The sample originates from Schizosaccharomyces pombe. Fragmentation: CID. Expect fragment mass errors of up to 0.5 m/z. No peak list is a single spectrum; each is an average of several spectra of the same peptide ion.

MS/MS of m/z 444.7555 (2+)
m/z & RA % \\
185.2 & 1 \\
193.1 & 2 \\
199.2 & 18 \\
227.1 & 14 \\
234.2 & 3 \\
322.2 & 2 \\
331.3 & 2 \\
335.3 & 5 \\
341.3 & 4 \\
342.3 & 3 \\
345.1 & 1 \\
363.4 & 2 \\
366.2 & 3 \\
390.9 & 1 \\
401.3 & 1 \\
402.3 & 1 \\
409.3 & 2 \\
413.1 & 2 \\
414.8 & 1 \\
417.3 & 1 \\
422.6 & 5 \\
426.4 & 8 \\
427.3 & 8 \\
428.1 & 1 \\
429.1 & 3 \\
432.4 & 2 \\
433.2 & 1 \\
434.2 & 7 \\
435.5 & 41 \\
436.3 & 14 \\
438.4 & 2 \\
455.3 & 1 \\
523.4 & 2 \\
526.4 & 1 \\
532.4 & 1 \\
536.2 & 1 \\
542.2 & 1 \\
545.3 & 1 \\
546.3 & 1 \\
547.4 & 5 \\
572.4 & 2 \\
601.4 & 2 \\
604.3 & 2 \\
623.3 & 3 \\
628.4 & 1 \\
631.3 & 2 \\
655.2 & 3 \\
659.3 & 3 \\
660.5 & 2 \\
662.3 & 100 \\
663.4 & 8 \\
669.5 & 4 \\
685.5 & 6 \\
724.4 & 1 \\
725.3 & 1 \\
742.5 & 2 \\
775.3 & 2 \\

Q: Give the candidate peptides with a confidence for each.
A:
- LIDIAESK [firm, 99%]

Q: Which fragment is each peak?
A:
199.2	a2
227.1	b2
234.2	y2
427.3	a4
434.2	y4
435.5	parent-H2O²⁺
547.4	y5
655.2	b6
662.3	y6
663.4	y6 M+1
775.3	y7

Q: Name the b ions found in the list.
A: b2 and b6.

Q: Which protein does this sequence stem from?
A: Multifunctional tryptophan biosynthesis protein (trp1, Q92370), residues 266 to 273.

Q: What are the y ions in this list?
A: y2, y4, y5, y6 and y7.